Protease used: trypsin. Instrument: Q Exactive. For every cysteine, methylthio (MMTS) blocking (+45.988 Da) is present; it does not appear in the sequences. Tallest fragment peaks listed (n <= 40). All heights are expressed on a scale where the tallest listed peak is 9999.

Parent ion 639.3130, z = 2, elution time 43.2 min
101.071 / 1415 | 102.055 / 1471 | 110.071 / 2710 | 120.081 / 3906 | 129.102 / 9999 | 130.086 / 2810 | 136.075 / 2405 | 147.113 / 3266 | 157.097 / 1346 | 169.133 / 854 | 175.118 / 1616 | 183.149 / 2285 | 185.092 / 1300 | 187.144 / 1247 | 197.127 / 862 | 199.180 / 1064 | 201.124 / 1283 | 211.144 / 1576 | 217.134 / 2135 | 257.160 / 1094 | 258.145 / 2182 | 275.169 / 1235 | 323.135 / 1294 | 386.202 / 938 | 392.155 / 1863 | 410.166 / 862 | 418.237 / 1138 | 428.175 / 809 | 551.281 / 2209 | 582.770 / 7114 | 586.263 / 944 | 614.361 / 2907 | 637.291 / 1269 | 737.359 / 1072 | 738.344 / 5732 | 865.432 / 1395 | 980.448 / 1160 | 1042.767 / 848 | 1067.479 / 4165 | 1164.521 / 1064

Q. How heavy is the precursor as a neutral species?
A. From (m/z − 1.00728) × 2 we get 1276.611 Da.

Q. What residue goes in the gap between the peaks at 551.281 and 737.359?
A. The difference is 186.078, which corresponds to tryptophan (W), residue mass 186.079.

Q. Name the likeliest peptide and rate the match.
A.
1. LPSDQWFEQK	0.99

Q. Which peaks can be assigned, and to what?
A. {"101.071": "Imm-Q", "102.055": "Imm-E", "120.081": "Imm-F", "129.102": "y(1)-18", "130.086": "y(1)-17", "147.113": "y(1)", "157.097": "PS-28 internal", "183.149": "a(2)", "185.092": "PS internal", "211.144": "b(2)", "257.160": "y(2)-18", "258.145": "y(2)-17", "275.169": "y(2)", "386.202": "y(3)-18", "428.175": "PSDQ internal", "551.281": "y(4)", "582.770": "y(9)^2", "737.359": "y(5)", "980.448": "y(7)", "1067.479": "y(8)", "1164.521": "y(9)"}

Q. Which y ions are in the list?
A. y1, y2, y4, y5, y7, y8 and y9.

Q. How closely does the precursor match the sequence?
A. By calculation the m/z is 639.3117, which means an error of +2.1 ppm.

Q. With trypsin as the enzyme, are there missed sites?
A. The peptide contains none.